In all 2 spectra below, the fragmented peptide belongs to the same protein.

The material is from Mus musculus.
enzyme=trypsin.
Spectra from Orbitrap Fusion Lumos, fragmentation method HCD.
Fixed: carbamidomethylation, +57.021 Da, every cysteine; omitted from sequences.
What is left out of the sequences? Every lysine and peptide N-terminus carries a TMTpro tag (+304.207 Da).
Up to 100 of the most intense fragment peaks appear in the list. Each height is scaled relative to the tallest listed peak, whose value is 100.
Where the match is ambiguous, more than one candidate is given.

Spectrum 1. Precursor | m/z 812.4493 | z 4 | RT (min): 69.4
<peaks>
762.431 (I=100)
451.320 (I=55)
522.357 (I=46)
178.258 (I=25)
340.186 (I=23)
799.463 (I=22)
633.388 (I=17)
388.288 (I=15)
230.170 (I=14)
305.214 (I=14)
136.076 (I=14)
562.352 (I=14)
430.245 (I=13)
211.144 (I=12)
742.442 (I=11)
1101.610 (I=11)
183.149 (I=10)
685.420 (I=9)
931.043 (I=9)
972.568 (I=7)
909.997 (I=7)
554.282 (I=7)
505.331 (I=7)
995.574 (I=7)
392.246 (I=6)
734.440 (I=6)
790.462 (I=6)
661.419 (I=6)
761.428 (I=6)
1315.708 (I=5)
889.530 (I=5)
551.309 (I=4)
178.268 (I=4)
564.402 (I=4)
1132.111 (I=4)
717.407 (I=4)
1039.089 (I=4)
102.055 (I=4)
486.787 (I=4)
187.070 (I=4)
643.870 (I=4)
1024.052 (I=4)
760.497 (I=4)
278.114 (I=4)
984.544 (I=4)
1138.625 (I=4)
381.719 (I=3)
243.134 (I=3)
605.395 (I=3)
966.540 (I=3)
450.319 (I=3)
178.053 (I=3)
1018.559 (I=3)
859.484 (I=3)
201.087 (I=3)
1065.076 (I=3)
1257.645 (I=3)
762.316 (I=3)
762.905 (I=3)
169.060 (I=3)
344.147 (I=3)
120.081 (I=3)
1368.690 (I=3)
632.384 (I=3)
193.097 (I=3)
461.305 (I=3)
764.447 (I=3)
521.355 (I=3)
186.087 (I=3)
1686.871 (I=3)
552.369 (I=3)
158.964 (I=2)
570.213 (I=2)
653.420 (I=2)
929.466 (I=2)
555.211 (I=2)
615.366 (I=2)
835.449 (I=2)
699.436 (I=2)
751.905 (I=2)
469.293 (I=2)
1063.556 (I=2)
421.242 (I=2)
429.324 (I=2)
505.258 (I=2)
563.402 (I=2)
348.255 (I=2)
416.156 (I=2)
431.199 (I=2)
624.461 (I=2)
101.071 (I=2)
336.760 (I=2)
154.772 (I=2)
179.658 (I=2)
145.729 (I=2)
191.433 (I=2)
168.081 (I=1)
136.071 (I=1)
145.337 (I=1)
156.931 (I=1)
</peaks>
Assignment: SLGAEPLEVDLKESGEGQGGYAK (confidence 99%)
Labelled peaks:
y1 451.320
y2 522.357
y3 685.420
y4 742.442
y5 799.463
y7 984.544
y10 1257.645
y12^2 909.997
y13^2 966.540
y14^2 1024.052
b1 392.246
b2 505.331
b3 562.352
b4 633.388
b5 762.431
b6 859.484
b7 972.568
b8 1101.610
b10 1315.708
b12^2 931.043
b13^2 995.574
b14^2 1039.089
b16^2 1132.111
y15-NH3^2 1065.076
a4 605.395
a5 734.440
GE-H2O internal 169.060
PL-CO internal 183.149
GQ internal 186.087
GE internal 187.070
AE internal 201.087
PL internal 211.144
LE internal 243.134
GGY internal 278.114
EPL internal 340.186
EVD internal 344.147
PLEVD internal 554.282
DLK internal 661.419
DLKE internal 790.462
Q immonium 101.071
E immonium 102.055
Y immonium 136.076
cleaved tag 305.214

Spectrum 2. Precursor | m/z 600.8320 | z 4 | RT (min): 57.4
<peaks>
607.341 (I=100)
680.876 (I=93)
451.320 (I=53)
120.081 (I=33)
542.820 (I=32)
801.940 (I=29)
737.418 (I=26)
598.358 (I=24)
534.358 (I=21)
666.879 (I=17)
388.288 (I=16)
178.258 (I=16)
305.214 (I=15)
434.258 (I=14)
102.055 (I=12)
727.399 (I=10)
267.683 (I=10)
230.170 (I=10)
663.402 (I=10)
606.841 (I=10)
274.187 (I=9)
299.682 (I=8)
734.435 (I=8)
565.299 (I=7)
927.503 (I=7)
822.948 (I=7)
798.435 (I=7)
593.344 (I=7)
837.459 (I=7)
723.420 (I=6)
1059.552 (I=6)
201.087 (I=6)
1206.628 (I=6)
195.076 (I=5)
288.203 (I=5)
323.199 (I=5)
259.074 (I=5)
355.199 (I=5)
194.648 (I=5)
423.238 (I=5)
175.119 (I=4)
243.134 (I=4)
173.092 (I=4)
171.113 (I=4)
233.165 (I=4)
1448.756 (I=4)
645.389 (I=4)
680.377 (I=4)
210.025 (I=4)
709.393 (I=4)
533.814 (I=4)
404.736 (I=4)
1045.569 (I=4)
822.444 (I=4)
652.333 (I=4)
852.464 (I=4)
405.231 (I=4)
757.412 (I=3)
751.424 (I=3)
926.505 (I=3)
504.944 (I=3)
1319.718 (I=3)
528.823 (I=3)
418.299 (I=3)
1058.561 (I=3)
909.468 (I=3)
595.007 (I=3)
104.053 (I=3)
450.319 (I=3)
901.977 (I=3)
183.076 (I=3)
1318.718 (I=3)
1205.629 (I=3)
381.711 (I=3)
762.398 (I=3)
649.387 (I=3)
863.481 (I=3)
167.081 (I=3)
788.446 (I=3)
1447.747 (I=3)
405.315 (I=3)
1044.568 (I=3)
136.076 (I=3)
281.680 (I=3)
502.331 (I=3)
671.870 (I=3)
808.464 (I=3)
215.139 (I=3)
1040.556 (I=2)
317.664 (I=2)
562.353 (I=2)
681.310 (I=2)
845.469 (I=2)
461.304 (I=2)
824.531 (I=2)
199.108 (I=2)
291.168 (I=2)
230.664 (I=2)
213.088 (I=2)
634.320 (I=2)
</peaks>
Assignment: EMSKEFIEAEM(+15.99)K (confidence 99%)
Labelled peaks:
y1 451.320
y2 598.358
y2^2 299.682
y3 727.399
y4 798.435
y6 1040.556
b1 434.258
b2 565.299
b3 652.333
b4^2 542.820
b5^2 607.341
b6^2 680.876
b7^2 737.418
b8^2 801.940
b9^2 837.459
b10^2 901.977
y2-CH4SO 534.358
y2-CH4SO^2 267.683
y2-NH3^2 291.168
y3-CH4SO 663.402
y3-H2O 709.393
y3-H2O^2 355.199
y4-CH4SO 734.435
y5-CH4SO 863.481
y5-H2O 909.468
b3-H2O 634.320
b4-H2O^2 533.814
b6-H2O^2 671.870
EA-CO internal 173.092
EA-H2O internal 183.076
EA internal 201.087
IE-CO internal 215.139
IE internal 243.134
KE internal 562.353
SKE internal 649.387
E immonium 102.055
M immonium 104.053
F immonium 120.081
cleaved tag 305.214

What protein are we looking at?
NAD(P) transhydrogenase, mitochondrial (Nnt, Q61941).

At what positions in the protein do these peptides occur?
SLGAEPLEVDLKESGEGQGGYAK (268-290), EMSKEFIEAEMK (291-302).

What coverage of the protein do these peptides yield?
35 of 1086 residues covered (3%).